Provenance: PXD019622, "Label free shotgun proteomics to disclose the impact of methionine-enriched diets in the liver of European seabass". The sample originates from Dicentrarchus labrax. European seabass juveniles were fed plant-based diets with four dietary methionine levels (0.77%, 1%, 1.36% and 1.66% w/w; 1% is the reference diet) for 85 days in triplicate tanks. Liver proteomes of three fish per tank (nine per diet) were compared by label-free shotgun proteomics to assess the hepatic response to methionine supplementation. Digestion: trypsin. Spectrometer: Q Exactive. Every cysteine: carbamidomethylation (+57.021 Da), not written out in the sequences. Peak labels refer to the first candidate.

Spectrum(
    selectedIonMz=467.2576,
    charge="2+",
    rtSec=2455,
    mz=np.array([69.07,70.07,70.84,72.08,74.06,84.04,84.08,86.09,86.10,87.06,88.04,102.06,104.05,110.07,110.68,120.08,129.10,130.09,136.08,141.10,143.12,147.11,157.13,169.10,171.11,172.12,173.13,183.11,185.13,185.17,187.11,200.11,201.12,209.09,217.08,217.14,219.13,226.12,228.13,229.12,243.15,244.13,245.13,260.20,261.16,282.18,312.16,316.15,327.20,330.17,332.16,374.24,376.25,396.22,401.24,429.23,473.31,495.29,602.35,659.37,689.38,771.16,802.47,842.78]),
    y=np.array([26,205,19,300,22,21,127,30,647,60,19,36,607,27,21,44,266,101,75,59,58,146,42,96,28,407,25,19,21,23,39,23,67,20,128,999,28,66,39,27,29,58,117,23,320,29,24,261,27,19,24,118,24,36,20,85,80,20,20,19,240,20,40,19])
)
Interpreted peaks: {"147.11": "y1 +K", "261.16": "y2 +N", "374.24": "y3 +I", "473.31": "y4 +V", "602.35": "y5 +E", "689.38": "y6 +S", "802.47": "y7 +L", "245.13": "b2 +ML", "332.16": "b3 +S", "129.10": "y1-H2O", "130.09": "y1-NH3", "243.15": "y2-H2O", "244.13": "y2-NH3", "217.14": "a2", "173.13": "int. LS-CO", "183.11": "int. LS-H2O", "201.12": "int. LS", "217.08": "int. SE", "228.13": "int. IN", "229.12": "int. EV", "312.16": "int. LSE-H2O", "316.15": "int. SEV", "327.20": "int. VIN", "330.17": "int. LSE", "429.23": "int. LSEV", "72.08": "imm(V)", "84.04": "imm(E-H2O)", "84.08": "imm(K-NH3)", "86.10": "imm(L/I)", "87.06": "imm(N)", "102.06": "imm(E)", "104.05": "imm(M)"}
Hits: {"MLSEVINK": "99%"}
Modified residues: none | Mass error: +0.6 ppm | Explained intensity: 76% | Cleavages seen: 7 of 7 | Protein: Tetratricopeptide repeat protein 36 (ttc36, A0A8C4DHZ3) | Residues: 170-177 | Neutral mass: 932.501 Da